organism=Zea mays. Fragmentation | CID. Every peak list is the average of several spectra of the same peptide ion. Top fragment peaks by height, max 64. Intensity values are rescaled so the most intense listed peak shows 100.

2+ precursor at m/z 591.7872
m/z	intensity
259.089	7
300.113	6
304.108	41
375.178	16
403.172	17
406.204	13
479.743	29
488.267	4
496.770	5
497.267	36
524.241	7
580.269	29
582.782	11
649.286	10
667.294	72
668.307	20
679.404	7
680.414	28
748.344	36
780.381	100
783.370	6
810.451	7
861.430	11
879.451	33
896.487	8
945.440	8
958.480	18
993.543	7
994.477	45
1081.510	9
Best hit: TSDVLSSSMQK
ID confidence: 0.99
Modifications: none; Molecular formula: C47H83N13O20S; Matched intensity: 66%; Bond coverage: 7 of 10; Residues whose order the peaks leave open: M9-K11
What each peak is:
mz,ion
780.381,y7
667.294,y6
994.477,y9
304.108,b3
879.451,y8
580.269,y5
668.307,y6 iso1
403.172,b4
375.178,a4
406.204,y3
582.782,precursor-18(2+)
861.430,y8-18
649.286,y6-18
1081.510,y10